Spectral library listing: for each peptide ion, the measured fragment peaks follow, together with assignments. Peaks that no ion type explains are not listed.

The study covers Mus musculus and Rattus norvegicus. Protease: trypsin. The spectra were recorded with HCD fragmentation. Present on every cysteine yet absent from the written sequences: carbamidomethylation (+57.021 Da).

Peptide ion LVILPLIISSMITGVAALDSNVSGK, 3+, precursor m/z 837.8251
#1 104.054	90 [M immonium]
#2 129.103	129 [y1-H2O]
#3 147.113	54 [y1]
#4 159.078	35 [int TG]
#5 183.149	49 [int LP-CO]
#6 185.166	419 [a2]
#7 199.183	89 [int IL-CO]
#8 204.135	134 [y2]
#9 211.145	244 [int LP]
#10 213.161	1000 [b2]
#11 227.176	108 [int IL]
#12 258.146	56 [int TGV]
#13 291.168	382 [y3]
#14 301.152	35 [int SNV]
#15 324.229	326 [int ILP]
#16 326.245	928 [b3]
#17 340.262	56 [int LII]
#18 390.236	111 [y4]
#19 411.334	109 [a4]
#20 416.181	54 [int DSNV]
#21 419.198	38 [int ISSM]
#22 423.296	43 [int VILP]
#23 437.315	229 [int ILPL]
#24 439.330	223 [b4]
#25 504.283	106 [y5]
#26 524.346	52 [int PLIIS]
#27 536.384	79 [b5]
#28 591.310	294 [y6]
#29 649.466	201 [b6]
#30 706.338	474 [y7]
#31 762.554	221 [b7]
#32 819.421	415 [y8]
#33 875.640	80 [b8]
#34 890.462	489 [y9]
#35 944.472	42 [y10-NH3]
#36 961.497	572 [y10]
#37 1031.699	37 [b10-H2O]
#38 1060.568	89 [y11]
#39 1117.589	238 [y12]
#40 1162.736	51 [b11-H2O]
#41 1218.634	190 [y13]
#42 1331.720	66 [y14]
Match confidence: 99%

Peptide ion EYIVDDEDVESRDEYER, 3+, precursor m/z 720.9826
#1 102.056	42 [a1]
#2 136.076	214 [Y immonium]
#3 175.120	268 [y1]
#4 185.166	128 [int IV-CO]
#5 213.160	42 [int IV]
#6 265.119	715 [a2]
#7 275.104	98 [b2-H2O]
#8 293.114	407 [b2]
#9 388.188	158 [b3-H2O]
#10 406.198	81 [b3]
#11 467.227	64 [y3]
#12 475.129	43 [int DDED]
#13 477.720	160 [y7 2+]
#14 542.244	36 [y8 2+]
#15 591.776	348 [y9 2+]
#16 596.268	114 [y4]
#17 649.290	94 [y10 2+]
#18 704.800	42 [y11-H2O 2+]
#19 711.299	48 [y5]
#20 713.808	279 [y11 2+]
#21 771.323	461 [y12 2+]
#22 819.829	45 [y13-H2O 2+]
#23 820.331	83 [y13-NH3 2+]
#24 828.839	862 [y13 2+]
#25 829.339	1000 [y13 2+ iso1]
#26 867.410	39 [y6]
#27 869.356	34 [y14-H2O 2+]
#28 869.868	51 [y14-NH3 2+]
#29 878.371	939 [y14 2+]
#30 925.905	47 [y15-H2O 2+]
#31 934.913	432 [y15 2+]
#32 954.437	76 [y7]
#33 1066.443	36 [y8-NH3]
Match confidence: 99%